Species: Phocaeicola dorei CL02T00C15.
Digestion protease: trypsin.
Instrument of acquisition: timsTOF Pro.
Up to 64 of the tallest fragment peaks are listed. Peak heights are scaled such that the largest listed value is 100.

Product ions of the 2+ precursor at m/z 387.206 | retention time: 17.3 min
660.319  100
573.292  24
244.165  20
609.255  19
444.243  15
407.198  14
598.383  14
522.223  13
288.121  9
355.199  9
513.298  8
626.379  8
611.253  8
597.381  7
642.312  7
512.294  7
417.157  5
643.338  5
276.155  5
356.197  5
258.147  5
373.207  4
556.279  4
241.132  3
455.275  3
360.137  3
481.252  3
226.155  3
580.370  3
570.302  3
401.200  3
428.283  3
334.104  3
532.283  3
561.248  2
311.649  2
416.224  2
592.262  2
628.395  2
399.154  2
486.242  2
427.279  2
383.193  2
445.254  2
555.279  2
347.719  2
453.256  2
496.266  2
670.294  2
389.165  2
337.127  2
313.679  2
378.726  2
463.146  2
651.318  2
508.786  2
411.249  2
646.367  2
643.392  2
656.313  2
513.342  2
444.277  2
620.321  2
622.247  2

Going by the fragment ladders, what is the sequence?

The uncharged mass of the precursor at m/z 387.206 (2+) is 772.397 Da.

y series, C-terminal residue first, counted from water plus a proton (19.018):
y2 244.165: +225.147 = possibly K + P (order not shown)
y3 373.207: +129.042 = E
y4 444.243: +71.036 = A
y5 573.292: +129.049 = E
y6 660.319: +87.027 = S
Taking the last y ion from MH+ leaves 113.09 = L/I

The steps fix LSEAE[225.147 Da], where a mass stands for residues that they leave open. Mass does not tell L from I, so L stands for either.

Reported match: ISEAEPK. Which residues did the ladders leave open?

The gap of 225.147 is PK, calculated 225.148.
Its calculated mass is 772.397 Da, and the precursor gives 772.397.

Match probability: 0.99
Fragment assignments: 226.155 y2-H2O, 244.165 y2, 355.199 y3-H2O, 373.207 y3, 383.193 b4-H2O, 401.200 b4, 444.243 y4, 555.279 y5-H2O, 573.292 y5, 642.312 y6-H2O, 660.319 y6